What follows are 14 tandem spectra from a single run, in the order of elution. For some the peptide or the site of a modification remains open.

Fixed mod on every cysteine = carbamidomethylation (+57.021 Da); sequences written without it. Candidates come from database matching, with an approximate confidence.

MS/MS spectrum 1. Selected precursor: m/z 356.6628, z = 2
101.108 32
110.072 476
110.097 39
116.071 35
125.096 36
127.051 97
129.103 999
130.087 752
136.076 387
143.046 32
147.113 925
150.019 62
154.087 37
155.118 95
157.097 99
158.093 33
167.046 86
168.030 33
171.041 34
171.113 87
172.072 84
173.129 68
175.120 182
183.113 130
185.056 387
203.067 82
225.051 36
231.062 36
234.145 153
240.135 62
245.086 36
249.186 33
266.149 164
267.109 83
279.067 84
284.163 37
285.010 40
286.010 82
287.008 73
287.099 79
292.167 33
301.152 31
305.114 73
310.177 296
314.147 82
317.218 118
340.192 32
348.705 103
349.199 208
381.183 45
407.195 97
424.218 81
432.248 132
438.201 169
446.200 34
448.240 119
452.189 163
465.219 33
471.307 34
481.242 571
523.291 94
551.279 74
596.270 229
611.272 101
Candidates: unidentified

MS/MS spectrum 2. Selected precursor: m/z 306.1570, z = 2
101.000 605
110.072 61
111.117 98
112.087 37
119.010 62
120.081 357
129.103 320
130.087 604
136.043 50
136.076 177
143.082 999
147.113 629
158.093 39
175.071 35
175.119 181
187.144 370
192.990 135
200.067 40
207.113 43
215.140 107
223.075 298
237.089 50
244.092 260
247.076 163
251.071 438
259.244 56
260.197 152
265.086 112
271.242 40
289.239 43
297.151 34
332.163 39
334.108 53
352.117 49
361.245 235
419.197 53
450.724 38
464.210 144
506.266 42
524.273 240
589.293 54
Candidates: not identified

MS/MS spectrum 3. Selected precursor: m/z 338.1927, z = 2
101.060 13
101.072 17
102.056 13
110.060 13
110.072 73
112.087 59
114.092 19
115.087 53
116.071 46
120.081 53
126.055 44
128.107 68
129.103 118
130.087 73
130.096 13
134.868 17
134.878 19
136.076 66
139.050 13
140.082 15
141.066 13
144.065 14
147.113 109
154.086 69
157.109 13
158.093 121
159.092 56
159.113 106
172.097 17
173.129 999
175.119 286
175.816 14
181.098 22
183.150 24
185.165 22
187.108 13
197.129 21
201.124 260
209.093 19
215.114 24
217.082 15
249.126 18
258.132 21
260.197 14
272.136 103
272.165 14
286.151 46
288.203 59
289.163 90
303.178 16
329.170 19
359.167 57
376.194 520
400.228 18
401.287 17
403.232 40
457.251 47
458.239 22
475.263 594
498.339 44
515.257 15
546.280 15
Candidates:
1) SLVSGGR (fairly high, 90%)
Modified residues: none; Precursor mass error: -0.4 ppm; Bonds covered: 4 of 6; From protein: Proteasome activator complex subunit 4 (PSME4, Q14997); Protein's organism: Homo sapiens
Fragment assignments:
101.060 13 ?
101.072 17 ?
102.056 13 ?
110.060 13 ?
110.072 73 ?
112.087 59 R-NH3 immonium
114.092 19 ?
115.087 53 ?
116.071 46 ?
120.081 53 ?
126.055 44 ?
128.107 68 ?
129.103 118 ?
130.087 73 ?
130.096 13 ?
134.868 17 ?
134.878 19 ?
136.076 66 ?
139.050 13 ?
140.082 15 ?
141.066 13 ?
144.065 14 ?
147.113 109 ?
154.086 69 ?
157.109 13 y1-H2O
158.093 121 y1-NH3
159.092 56 ?
159.113 106 int VS-CO
172.097 17 ?
173.129 999 a2
175.119 286 y1
175.816 14 ?
181.098 22 ?
183.150 24 ?
185.165 22 ?
187.108 13 int VS
197.129 21 ?
201.124 260 b2
209.093 19 ?
215.114 24 y2-NH3
217.082 15 ?
249.126 18 ?
258.132 21 ?
260.197 14 ?
272.136 103 y3-NH3
272.165 14 ?
286.151 46 ?
288.203 59 ?
289.163 90 y3
303.178 16 ?
329.170 19 ?
359.167 57 y4-NH3
376.194 520 y4
400.228 18 ?
401.287 17 ?
403.232 40 ?
457.251 47 y5-H2O
458.239 22 y5-NH3
475.263 594 y5
498.339 44 ?
515.257 15 ?
546.280 15 ?

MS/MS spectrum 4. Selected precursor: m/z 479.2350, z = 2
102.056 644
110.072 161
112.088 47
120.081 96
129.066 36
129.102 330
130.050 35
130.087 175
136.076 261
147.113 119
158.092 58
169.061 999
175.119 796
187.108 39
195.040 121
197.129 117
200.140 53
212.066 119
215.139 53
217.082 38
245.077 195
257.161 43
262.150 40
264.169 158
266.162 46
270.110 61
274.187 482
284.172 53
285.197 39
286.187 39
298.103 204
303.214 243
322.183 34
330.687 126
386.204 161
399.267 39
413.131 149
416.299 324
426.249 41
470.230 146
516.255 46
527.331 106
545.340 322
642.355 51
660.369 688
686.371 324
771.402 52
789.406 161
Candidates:
1) (pyro)-QGETVADVR (fairly high, 90%)
Modified residues: cyclisation to pyroglutamate on the N-terminus; Precursor mass error: -0.9 ppm; Bonds covered: 4 of 8; From protein: DNA mismatch repair protein Mlh1 (MLH1, P40692); Protein's organism: Homo sapiens
Fragment assignments:
102.056 644 E immonium
110.072 161 ?
112.088 47 R-NH3 immonium
120.081 96 ?
129.066 36 ?
129.102 330 ?
130.050 35 ?
130.087 175 ?
136.076 261 ?
147.113 119 ?
158.092 58 y1-NH3
169.061 999 b2
175.119 796 y1
187.108 39 ?
195.040 121 ?
197.129 117 ?
200.140 53 ?
212.066 119 ?
215.139 53 ?
217.082 38 ?
245.077 195 ?
257.161 43 y2-NH3
262.150 40 ?
264.169 158 ?
266.162 46 ?
270.110 61 a3
274.187 482 y2
284.172 53 ?
285.197 39 ?
286.187 39 ?
298.103 204 b3
303.214 243 ?
322.183 34 ?
330.687 126 y6^2
386.204 161 y7-H2O^2
399.267 39 ?
413.131 149 ?
416.299 324 ?
426.249 41 ?
470.230 146 prec-H2O^2
516.255 46 ?
527.331 106 ?
545.340 322 ?
642.355 51 y6-H2O
660.369 688 y6
686.371 324 ?
771.402 52 y7-H2O
789.406 161 y7

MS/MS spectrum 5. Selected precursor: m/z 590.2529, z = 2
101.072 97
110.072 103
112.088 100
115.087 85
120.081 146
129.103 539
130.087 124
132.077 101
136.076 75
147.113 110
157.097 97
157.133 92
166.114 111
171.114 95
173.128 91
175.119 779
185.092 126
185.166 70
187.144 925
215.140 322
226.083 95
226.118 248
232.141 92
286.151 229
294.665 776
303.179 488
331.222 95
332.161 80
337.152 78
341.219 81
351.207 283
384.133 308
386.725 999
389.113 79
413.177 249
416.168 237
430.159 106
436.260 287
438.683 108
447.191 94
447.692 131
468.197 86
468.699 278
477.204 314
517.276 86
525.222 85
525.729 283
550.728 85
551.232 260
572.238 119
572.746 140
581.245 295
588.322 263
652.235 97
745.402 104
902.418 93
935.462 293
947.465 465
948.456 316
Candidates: not identified

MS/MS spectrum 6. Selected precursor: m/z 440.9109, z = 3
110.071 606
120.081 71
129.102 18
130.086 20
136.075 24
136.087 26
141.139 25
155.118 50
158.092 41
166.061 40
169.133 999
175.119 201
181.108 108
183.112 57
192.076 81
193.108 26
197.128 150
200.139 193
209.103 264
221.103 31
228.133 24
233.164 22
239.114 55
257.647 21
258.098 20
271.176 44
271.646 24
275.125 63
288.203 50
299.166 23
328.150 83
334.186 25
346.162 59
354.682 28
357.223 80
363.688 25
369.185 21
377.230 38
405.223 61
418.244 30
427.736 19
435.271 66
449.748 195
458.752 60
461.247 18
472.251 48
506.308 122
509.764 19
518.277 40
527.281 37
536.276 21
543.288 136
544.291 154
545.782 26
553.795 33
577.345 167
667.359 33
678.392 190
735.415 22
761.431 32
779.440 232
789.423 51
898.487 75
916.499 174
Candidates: none found

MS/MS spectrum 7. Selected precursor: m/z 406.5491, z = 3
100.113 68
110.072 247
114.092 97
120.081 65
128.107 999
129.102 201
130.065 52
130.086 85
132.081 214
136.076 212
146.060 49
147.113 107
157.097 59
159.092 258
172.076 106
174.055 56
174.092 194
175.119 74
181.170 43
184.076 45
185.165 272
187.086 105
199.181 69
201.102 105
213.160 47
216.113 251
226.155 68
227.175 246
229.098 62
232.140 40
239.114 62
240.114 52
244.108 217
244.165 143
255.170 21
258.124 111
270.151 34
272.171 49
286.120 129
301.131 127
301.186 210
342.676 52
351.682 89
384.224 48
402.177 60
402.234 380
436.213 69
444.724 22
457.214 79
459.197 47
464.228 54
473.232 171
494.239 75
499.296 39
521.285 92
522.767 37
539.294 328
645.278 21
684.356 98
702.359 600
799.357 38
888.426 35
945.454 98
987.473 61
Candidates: unidentified

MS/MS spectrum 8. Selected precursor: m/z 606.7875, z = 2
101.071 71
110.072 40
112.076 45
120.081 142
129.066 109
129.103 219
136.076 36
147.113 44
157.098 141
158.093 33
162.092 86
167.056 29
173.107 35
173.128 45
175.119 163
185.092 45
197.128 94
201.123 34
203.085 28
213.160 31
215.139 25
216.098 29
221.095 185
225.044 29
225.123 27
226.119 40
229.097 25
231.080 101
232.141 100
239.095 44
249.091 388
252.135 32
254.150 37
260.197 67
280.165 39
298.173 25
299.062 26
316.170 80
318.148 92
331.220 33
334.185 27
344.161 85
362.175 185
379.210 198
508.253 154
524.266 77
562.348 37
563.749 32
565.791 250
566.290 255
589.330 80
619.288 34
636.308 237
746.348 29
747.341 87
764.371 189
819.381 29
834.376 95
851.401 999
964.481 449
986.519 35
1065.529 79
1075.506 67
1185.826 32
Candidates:
1) M(ox)TISQQEFGR (high, 99%)
Modified residues: oxidation on M1; Precursor mass error: -0.0 ppm; Bonds covered: 9 of 9; From protein: 26S proteasome non-ATPase regulatory subunit 4 (PSMD4, P55036); Protein's organism: Homo sapiens
Fragment assignments:
101.071 71 Q immonium
110.072 40 ?
112.076 45 ?
120.081 142 F immonium
129.066 109 ?
129.103 219 ?
136.076 36 ?
147.113 44 ?
157.098 141 ?
158.093 33 y1-NH3
162.092 86 ?
167.056 29 ?
173.107 35 ?
173.128 45 int IS-CO
175.119 163 y1
185.092 45 b2-CH4SO
197.128 94 int TI-H2O
201.123 34 int IS
203.085 28 ?
213.160 31 ?
215.139 25 int TI
216.098 29 int SQ
221.095 185 a2
225.044 29 ?
225.123 27 ?
226.119 40 ?
229.097 25 ?
231.080 101 b2-H2O
232.141 100 y2
239.095 44 ?
249.091 388 b2
252.135 32 ?
254.150 37 ?
260.197 67 ?
280.165 39 ?
298.173 25 ?
299.062 26 ?
316.170 80 ?
318.148 92 ?
331.220 33 ?
334.185 27 ?
344.161 85 b3-H2O
362.175 185 b3
379.210 198 y3
508.253 154 y4
524.266 77 y9-H2O^2
562.348 37 ?
563.749 32 ?
565.791 250 ?
566.290 255 ?
589.330 80 ?
619.288 34 y5-NH3
636.308 237 y5
746.348 29 ?
747.341 87 y6-NH3
764.371 189 y6
819.381 29 ?
834.376 95 b7
851.401 999 y7
964.481 449 y8
986.519 35 ?
1065.529 79 y9
1075.506 67 ?
1185.826 32 ?

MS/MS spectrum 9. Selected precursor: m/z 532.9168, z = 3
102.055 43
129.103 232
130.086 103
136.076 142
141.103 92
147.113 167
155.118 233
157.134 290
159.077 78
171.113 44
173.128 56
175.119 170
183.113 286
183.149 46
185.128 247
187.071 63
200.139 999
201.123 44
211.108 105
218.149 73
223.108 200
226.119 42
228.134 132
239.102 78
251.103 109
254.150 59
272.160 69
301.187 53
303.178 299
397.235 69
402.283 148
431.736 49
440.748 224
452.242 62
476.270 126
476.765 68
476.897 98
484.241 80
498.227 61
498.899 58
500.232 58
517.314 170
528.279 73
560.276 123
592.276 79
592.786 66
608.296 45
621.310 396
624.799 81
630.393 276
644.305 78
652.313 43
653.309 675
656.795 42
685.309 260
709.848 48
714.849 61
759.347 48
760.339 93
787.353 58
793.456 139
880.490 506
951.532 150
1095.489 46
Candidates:
1) NLGESEIRDAM(ox)M(ox)AK (fairly high, 90%)
Modified residues: oxidation on M11 and oxidation on M12; Precursor mass error: +0.1 ppm; Bonds covered: 6 of 13; From protein: 26S proteasome non-ATPase regulatory subunit 6 (PSMD6, Q15008); Protein's organism: Homo sapiens
Fragment assignments:
102.055 43 E immonium
129.103 232 y1-H2O
130.086 103 y1-NH3
136.076 142 ?
141.103 92 ?
147.113 167 y1
155.118 233 ?
157.134 290 ?
159.077 78 ?
171.113 44 ?
173.128 56 ?
175.119 170 ?
183.113 286 ?
183.149 46 ?
185.128 247 ?
187.071 63 ?
200.139 999 a2
201.123 44 y2-NH3
211.108 105 b2-NH3
218.149 73 y2
223.108 200 ?
226.119 42 ?
228.134 132 b2
239.102 78 ?
251.103 109 ?
254.150 59 ?
272.160 69 ?
301.187 53 y3-CH4SO
303.178 299 ?
397.235 69 ?
402.283 148 ?
431.736 49 ?
440.748 224 ?
452.242 62 y8-CH4SO^2
476.270 126 ?
476.765 68 ?
476.897 98 ?
484.241 80 y8^2
498.227 61 ?
498.899 58 ?
500.232 58 ?
517.314 170 ?
528.279 73 ?
560.276 123 y10-CH4SO^2
592.276 79 y10^2
592.786 66 ?
608.296 45 ?
621.310 396 ?
624.799 81 y11-CH4SO^2
630.393 276 ?
644.305 78 ?
652.313 43 ?
653.309 675 y12-CH4SO^2
656.795 42 y11^2
685.309 260 y12^2
709.848 48 ?
714.849 61 ?
759.347 48 ?
760.339 93 ?
787.353 58 ?
793.456 139 ?
880.490 506 ?
951.532 150 ?
1095.489 46 ?
Likely also present: LASYLDKVR [z=2] - 175.119 -> y1, 185.128 -> b2, 272.160 -> b3, 402.283 -> y3, 630.393 -> y5, 793.456 -> y6, 880.490 -> y7, 951.532 -> y8

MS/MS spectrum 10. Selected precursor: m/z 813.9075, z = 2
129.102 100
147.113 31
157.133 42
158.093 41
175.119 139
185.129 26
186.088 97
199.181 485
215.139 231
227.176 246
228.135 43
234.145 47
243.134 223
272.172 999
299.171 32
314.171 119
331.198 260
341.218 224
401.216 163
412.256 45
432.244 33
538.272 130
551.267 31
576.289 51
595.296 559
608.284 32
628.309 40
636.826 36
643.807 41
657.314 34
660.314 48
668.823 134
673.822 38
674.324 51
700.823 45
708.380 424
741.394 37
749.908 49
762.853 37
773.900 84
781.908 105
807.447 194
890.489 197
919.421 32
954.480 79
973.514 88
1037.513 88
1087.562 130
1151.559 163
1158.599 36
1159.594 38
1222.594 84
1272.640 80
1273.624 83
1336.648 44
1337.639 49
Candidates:
1) LINANM(ox)M(ox)VLGHEPR (high, 99%)
Modified residues: oxidation on M6 and oxidation on M7; Precursor mass error: -0.8 ppm; Bonds covered: 12 of 13; From protein: 26S proteasome non-ATPase regulatory subunit 14 (PSMD14, O00487); Protein's organism: Homo sapiens
Fragment assignments:
129.102 100 ?
147.113 31 ?
157.133 42 ?
158.093 41 y1-NH3
175.119 139 y1
185.129 26 ?
186.088 97 int NA
199.181 485 a2
215.139 231 ?
227.176 246 b2
228.135 43 int IN
234.145 47 ?
243.134 223 ?
272.172 999 y2
299.171 32 int INA
314.171 119 ?
331.198 260 ?
341.218 224 b3
401.216 163 y3
412.256 45 b4
432.244 33 ?
538.272 130 y4
551.267 31 y9^2
576.289 51 y10-CH4SO^2
595.296 559 y5
608.284 32 y10^2
628.309 40 ?
636.826 36 ?
643.807 41 y11^2
657.314 34 ?
660.314 48 ?
668.823 134 y12-CH4SO^2
673.822 38 ?
674.324 51 ?
700.823 45 y12^2
708.380 424 y6
741.394 37 ?
749.908 49 ?
762.853 37 ?
773.900 84 ?
781.908 105 prec-CH4SO^2
807.447 194 y7
890.489 197 y8-CH4SO
919.421 32 ?
954.480 79 y8
973.514 88 ?
1037.513 88 y9-CH4SO
1087.562 130 ?
1151.559 163 y10-CH4SO
1158.599 36 ?
1159.594 38 ?
1222.594 84 y11-CH4SO
1272.640 80 ?
1273.624 83 ?
1336.648 44 y12-CH4SO
1337.639 49 b12-H2O

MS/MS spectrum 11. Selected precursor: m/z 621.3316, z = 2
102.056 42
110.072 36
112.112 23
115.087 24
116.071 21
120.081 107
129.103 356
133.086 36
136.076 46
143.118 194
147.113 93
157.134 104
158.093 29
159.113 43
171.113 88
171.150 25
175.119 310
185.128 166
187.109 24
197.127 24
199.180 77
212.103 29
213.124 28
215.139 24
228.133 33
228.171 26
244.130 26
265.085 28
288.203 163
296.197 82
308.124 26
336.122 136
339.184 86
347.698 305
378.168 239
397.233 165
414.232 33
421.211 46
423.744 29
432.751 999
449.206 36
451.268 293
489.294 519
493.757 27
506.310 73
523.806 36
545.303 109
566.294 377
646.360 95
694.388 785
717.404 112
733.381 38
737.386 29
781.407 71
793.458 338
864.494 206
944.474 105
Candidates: unknown

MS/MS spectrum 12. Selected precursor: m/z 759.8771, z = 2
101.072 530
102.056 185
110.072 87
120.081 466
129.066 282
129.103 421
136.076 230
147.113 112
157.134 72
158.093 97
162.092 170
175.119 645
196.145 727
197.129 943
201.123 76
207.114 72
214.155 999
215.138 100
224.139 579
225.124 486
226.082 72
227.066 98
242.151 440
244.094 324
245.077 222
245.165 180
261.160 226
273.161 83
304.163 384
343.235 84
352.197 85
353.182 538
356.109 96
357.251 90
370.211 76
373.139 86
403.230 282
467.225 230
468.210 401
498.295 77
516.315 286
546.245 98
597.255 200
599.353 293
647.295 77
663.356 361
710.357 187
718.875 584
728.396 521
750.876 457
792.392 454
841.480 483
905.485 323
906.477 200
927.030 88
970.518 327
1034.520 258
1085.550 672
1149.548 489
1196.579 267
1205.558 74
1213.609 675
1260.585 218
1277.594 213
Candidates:
1) QLQDELEM(ox)LVER (high, 99%)
Modified residues: oxidation on M8; Precursor mass error: +0.1 ppm; Bonds covered: 10 of 11; From protein: 26S proteasome non-ATPase regulatory subunit 2 (PSMD2, Q13200); Protein's organism: Homo sapiens
Fragment assignments:
101.072 530 a1
102.056 185 E immonium
110.072 87 ?
120.081 466 ?
129.066 282 ?
129.103 421 ?
136.076 230 ?
147.113 112 ?
157.134 72 ?
158.093 97 y1-NH3
162.092 170 ?
175.119 645 y1
196.145 727 ?
197.129 943 ?
201.123 76 ?
207.114 72 ?
214.155 999 a2
215.138 100 ?
224.139 579 b2-H2O
225.124 486 b2-NH3
226.082 72 ?
227.066 98 int DE-H2O
242.151 440 b2
244.094 324 int QD
245.077 222 int DE
245.165 180 ?
261.160 226 ?
273.161 83 ?
304.163 384 y2
343.235 84 ?
352.197 85 b3-H2O
353.182 538 b3-NH3
356.109 96 ?
357.251 90 ?
370.211 76 b3
373.139 86 int QDE
403.230 282 y3
467.225 230 b4-H2O
468.210 401 b4-NH3
498.295 77 ?
516.315 286 y4
546.245 98 ?
597.255 200 b5-NH3
599.353 293 y5-CH4SO
647.295 77 ?
663.356 361 y5
710.357 187 ?
718.875 584 ?
728.396 521 y6-CH4SO
750.876 457 prec-H2O^2
792.392 454 y6
841.480 483 y7-CH4SO
905.485 323 y7
906.477 200 ?
927.030 88 ?
970.518 327 y8-CH4SO
1034.520 258 y8
1085.550 672 y9-CH4SO
1149.548 489 y9
1196.579 267 ?
1205.558 74 ?
1213.609 675 y10-CH4SO
1260.585 218 y10-NH3
1277.594 213 y10

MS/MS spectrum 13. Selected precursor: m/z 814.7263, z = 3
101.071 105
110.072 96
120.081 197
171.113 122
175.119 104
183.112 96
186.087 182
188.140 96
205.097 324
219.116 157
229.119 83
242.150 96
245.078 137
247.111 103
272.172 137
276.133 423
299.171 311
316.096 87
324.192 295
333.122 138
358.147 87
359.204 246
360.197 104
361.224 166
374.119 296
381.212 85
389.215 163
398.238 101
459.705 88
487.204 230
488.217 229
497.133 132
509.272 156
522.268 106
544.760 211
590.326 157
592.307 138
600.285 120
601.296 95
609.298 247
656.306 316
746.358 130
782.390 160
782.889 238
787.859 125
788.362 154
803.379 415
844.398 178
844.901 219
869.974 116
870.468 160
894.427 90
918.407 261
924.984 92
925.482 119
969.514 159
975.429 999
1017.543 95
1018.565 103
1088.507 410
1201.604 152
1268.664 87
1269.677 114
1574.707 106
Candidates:
1) (pyro)-QVLGQM(ox)VIDEELLGDGHSYSPR (high, 99%)
Modified residues: cyclisation to pyroglutamate on the N-terminus and oxidation on M6; Precursor mass error: +1.5 ppm; Bonds covered: 17 of 21; From protein: Proteasome subunit beta type-4 (PSMB4, P28070); Protein's organism: Homo sapiens
Fragment assignments:
101.071 105 Q immonium
110.072 96 H immonium
120.081 197 ?
171.113 122 int LG
175.119 104 y1
183.112 96 a2
186.087 182 int GQ
188.140 96 ?
205.097 324 ?
219.116 157 int M(ox)V-CO
229.119 83 int ID
242.150 96 ?
245.078 137 int DE
247.111 103 int M(ox)V
272.172 137 y2
276.133 423 ?
299.171 311 int LGQ
316.096 87 ?
324.192 295 b3
333.122 138 int GQM(ox)
358.147 87 ?
359.204 246 y3
360.197 104 int M(ox)VI
361.224 166 ?
374.119 296 int DEE
381.212 85 b4
389.215 163 ?
398.238 101 int VLGQ
459.705 88 y8^2
487.204 230 int IDEE
488.217 229 y9^2
497.133 132 ?
509.272 156 b5
522.268 106 y4
544.760 211 y10^2
590.326 157 ?
592.307 138 b6-CH4SO
600.285 120 ?
601.296 95 y11^2
609.298 247 y5
656.306 316 b6
746.358 130 y6
782.390 160 ?
782.889 238 ?
787.859 125 y14^2
788.362 154 y14^2 iso1
803.379 415 y7
844.398 178 y15^2
844.901 219 y15^2 iso1
869.974 116 ?
870.468 160 ?
894.427 90 ?
918.407 261 y8
924.984 92 ?
925.482 119 ?
969.514 159 ?
975.429 999 y9
1017.543 95 ?
1018.565 103 ?
1088.507 410 y10
1201.604 152 y11
1268.664 87 ?
1269.677 114 ?
1574.707 106 y14

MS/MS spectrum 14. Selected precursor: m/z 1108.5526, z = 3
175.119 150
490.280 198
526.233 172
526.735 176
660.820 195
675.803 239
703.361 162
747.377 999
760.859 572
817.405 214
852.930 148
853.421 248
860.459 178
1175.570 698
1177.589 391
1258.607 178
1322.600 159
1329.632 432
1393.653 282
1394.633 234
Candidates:
1) EAPADM(ox)GAHQGVAVLGIALIAM(ox)GEEIGAEMALR (fairly high, 90%)
Modified residues: oxidation on M6 and oxidation on M22; Precursor mass error: +0.0 ppm; Bonds covered: 11 of 32; From protein: 26S proteasome non-ATPase regulatory subunit 2 (PSMD2, Q13200); Protein's organism: Homo sapiens
Fragment assignments:
175.119 150 y1
490.280 198 y4
526.233 172 ?
526.735 176 ?
660.820 195 ?
675.803 239 b14^2
703.361 162 ?
747.377 999 y7
760.859 572 b16^2
817.405 214 b17^2
852.930 148 b18^2
853.421 248 ?
860.459 178 y8
1175.570 698 y11
1177.589 391 ?
1258.607 178 y12-CH4SO
1322.600 159 y12
1329.632 432 ?
1393.653 282 y13
1394.633 234 ?

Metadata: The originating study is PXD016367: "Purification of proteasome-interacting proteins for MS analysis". Biological source: Homo sapiens. The study screens for proteins that interact with the proteasome in human HCT116 cells. Cells with an endogenous PSMD6-EGFP-3xFLAG knock-in and untagged wild-type cells were formaldehyde cross-linked, and proteasome complexes were affinity-purified with anti-FLAG beads for LC-MS/MS, with wild type as the background control. Sample details: strain: HCT116; material: cells; genotype: PSMD6-EGFP-3xFLAG knock-in (homozygous); treatment: formaldehyde cross-linking 0.2%; extract: anti-FLAG pull-down, FLAG peptide elution. Digestion: trypsin. For these measurements the instrument was Q Exactive and fragmentation was done by HCD.